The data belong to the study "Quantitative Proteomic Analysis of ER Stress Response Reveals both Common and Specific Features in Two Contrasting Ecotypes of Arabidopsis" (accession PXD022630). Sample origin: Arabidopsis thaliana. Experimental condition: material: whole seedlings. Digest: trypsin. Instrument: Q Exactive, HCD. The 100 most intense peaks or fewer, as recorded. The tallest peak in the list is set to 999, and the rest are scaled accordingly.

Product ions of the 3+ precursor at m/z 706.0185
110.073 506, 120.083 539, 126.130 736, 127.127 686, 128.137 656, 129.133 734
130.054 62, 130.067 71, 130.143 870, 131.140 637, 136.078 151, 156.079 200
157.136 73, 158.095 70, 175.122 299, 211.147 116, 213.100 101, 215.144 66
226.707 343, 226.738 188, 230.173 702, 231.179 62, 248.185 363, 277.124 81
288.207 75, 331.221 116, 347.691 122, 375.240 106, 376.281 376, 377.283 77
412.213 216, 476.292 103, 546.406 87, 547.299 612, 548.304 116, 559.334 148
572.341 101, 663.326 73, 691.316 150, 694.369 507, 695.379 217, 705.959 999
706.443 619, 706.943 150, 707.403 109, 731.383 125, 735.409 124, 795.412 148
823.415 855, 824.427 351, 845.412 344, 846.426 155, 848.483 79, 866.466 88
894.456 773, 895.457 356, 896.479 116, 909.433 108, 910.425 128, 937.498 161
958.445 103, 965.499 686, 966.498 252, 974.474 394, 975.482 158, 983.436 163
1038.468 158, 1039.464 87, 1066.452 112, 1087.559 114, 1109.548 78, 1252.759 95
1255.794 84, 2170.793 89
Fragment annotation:
130.14  tag reporter
823.42  b5
894.46  b6
126.13  tag reporter
129.13  tag reporter
230.17  cleaved tag
127.13  tag reporter
965.50  b7
128.14  tag reporter
131.14  tag reporter
547.30  b3
120.08  imm(F)
694.37  b4
974.47  y9-CH4SO
895.46  b6 isotope
824.43  b5 isotope
845.41  y8-CH4SO
175.12  y1
966.50  b7 isotope
695.38  b4 isotope
937.50  a7
1038.47  y9
975.48  y9-CH4SO isotope
846.43  y8-CH4SO isotope
559.33  y5-CH4SO
795.41  a5
731.38  y7-CH4SO
548.30  b3 isotope
331.22  b1
1087.56  y10-CH4SO
909.43  y8
375.24  y3
476.29  y4
866.47  a6
1039.46  y9 isotope
277.12  EF internal
288.21  y2
158.10  y1-NH3
231.18  cleaved tag isotope
Proposed sequence: [TMT6plex]-TSEFEAAIENGDM[Oxidation]TSLR
How sure: near certain, 99%
Next best: -
PTMs: a TMT 6/10/11-plex tag on the N-terminus and oxidation on M13
Elemental formula: C85[13C]4H143N22[15N]O34S
Calculated monoisotopic mass: 2114.9993 Da
Error: +16.2 ppm
Explained intensity: 67%
Backbone bonds with an ion: 12 of 16
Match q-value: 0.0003
Stretches of unproven order: S2-E3, N10-M13